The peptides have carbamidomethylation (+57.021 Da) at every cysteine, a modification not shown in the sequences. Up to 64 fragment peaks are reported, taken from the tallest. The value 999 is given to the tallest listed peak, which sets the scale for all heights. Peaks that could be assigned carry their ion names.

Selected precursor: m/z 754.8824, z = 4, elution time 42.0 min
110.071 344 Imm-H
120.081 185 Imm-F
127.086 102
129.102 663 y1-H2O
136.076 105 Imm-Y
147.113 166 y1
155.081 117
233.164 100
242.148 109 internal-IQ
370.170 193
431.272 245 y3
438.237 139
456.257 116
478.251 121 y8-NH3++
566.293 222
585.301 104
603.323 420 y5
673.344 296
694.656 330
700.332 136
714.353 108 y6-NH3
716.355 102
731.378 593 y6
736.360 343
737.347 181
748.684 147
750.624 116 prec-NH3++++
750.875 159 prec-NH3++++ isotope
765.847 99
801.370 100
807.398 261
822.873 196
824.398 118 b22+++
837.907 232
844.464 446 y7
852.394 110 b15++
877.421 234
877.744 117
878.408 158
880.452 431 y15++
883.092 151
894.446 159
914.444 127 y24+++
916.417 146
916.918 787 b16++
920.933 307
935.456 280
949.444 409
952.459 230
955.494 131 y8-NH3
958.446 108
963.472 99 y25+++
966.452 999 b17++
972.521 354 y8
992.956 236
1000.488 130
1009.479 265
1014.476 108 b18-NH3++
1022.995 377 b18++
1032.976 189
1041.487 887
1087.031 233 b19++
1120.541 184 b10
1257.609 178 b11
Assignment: KFACNGTVIEHPEYGEVIQLQGDQRK 90%
Error: +4.4 ppm | Intensity explained: 52% | Bond coverage: 14 of 25 | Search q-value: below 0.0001 | Measured neutral mass: 3015.500 Da | Residues the ladder does not order: A3-E10, P12-G15, Q24-R25

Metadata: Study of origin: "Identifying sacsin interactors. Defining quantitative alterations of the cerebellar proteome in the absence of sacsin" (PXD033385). Organisms in this study: Homo sapiens and Mus musculus. Proteolytic enzyme: trypsin. Fragmentation was carried out by HCD.